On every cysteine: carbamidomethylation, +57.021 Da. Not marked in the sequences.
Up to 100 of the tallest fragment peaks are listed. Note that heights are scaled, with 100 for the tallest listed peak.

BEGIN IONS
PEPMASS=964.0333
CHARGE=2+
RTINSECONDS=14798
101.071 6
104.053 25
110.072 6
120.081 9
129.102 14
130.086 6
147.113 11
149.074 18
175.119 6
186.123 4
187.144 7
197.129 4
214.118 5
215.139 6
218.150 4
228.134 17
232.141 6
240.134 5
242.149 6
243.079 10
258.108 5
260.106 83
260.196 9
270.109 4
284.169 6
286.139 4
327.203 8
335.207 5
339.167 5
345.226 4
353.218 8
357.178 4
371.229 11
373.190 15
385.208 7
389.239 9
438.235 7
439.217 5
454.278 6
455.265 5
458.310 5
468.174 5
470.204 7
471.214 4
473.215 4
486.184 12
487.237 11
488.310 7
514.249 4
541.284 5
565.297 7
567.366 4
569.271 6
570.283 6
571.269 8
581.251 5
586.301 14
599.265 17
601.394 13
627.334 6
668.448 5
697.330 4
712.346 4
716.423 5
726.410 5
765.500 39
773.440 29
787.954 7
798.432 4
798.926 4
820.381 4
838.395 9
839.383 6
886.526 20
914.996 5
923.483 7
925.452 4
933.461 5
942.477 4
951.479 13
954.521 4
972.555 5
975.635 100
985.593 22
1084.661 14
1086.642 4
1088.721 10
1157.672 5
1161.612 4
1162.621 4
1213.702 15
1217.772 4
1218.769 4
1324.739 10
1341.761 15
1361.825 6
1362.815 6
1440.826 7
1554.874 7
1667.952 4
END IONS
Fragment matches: [(101.071, "imm. Q"), (104.053, "imm. M"), (129.102, "y1-H2O"), (130.086, "y1-NH3"), (147.113, "y1"), (186.123, "int NV-CO"), (214.118, "int NV"), (228.134, "int IN"), (242.149, "int QI"), (243.079, "b2-NH3"), (258.108, "int QE"), (260.106, "b2"), (260.196, "y2"), (286.139, "int LGD"), (327.203, "int INV"), (339.167, "int VQE-H2O"), (357.178, "int VQE"), (371.229, "y3-H2O"), (373.190, "b3"), (385.208, "int VLGD"), (389.239, "y3"), (470.204, "b4-NH3"), (487.237, "b4"), (488.310, "y4"), (569.271, "b5-NH3"), (586.301, "b5"), (601.394, "y5"), (697.330, "b6-NH3"), (716.423, "y6"), (773.440, "y7"), (886.526, "y8"), (925.452, "b8-NH3"), (942.477, "b8"), (985.593, "y9"), (1084.661, "y10"), (1213.702, "y11"), (1324.739, "y12-NH3"), (1341.761, "y12"), (1440.826, "y13"), (1554.874, "y14"), (1667.952, "y15")]
Possible sequences:
1. MQINVQEVVLGDLVEIK 0.99
Modified residues: none | Chemical formula: C85H147N21O27S | Explained intensity: 50% | Cleavages seen: 15 of 16 | Organism: Homo sapiens | Order taken from the database: M1-Q2

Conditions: The specimen is from Homo sapiens. Sample details: material: ejaculated spermatozoa. enzyme=trypsin. Peptides were fragmented with HCD.